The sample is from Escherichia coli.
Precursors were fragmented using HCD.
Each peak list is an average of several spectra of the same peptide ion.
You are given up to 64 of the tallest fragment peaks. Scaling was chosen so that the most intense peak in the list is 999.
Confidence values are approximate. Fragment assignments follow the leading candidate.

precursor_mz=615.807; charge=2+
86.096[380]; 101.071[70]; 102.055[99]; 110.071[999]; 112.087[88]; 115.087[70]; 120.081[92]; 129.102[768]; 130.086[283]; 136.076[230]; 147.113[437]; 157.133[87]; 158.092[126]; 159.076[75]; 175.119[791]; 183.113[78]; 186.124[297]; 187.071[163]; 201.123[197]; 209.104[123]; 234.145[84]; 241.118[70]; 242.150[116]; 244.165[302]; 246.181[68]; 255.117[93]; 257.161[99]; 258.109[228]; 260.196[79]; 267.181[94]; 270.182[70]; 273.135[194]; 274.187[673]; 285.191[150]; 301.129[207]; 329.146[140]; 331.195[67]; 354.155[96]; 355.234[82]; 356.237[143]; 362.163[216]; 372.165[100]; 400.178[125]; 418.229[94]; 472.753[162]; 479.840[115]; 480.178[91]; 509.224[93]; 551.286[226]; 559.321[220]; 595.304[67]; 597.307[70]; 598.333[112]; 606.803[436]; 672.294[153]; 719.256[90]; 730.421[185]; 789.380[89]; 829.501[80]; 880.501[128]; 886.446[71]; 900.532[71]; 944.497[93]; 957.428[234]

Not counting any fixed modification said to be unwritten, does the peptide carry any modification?
No reportable modification.

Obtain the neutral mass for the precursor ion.
Subtract 1.00728 from the m/z and multiply the result by 2: 1229.599 Da.

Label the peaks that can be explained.
175.12 y1 +R
274.19 y2 +V
559.32 y5 +GVE
789.38 y7 +DD
551.29 y10 2+ +VGR
672.29 b6
957.43 b9 +GVE
158.09 y1-NH3
257.16 y2-NH3
102.06 a1
201.12 a2
606.80 precursor-H2O 2+
112.09 immonium R-NH3

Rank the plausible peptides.
EVGRDDGVEVR
Est. probability: 0.99

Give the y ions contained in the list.
y1, y2, y5, y7 and y10.

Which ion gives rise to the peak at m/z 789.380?
Peak m/z 789.380 -> y7: the last 7 residues (DDGVEVR), charge 1+.